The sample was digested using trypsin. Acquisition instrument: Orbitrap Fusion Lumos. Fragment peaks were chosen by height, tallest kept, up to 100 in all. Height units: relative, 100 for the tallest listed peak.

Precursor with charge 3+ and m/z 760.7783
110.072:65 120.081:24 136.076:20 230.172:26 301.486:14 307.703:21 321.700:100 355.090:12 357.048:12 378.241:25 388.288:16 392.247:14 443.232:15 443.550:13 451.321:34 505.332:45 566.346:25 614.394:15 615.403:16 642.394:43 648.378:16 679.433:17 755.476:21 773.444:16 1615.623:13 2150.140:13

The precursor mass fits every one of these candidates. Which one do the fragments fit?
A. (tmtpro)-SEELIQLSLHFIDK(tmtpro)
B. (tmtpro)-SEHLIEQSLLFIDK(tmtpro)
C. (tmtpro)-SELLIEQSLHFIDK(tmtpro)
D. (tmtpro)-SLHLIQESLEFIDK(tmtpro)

D ((tmtpro)-SLHLIQESLEFIDK(tmtpro)). b and y ions matched in the spectrum: 4 for A, 4 for B, 4 for C and 9 for D.

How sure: secure, 99%
Marked peaks: 451.321 [y1 +K(tmtpro)], 566.346 [y2 +D], 679.433 [y3 +I], 392.247 [b1 +(tmtpro)-S], 505.332 [b2 +L], 642.394 [b3 +H], 321.700 [b3++], 755.476 [b4 +L], 378.241 [b4++], 614.394 [a3], 110.072 [imm(H)], 120.081 [imm(F)]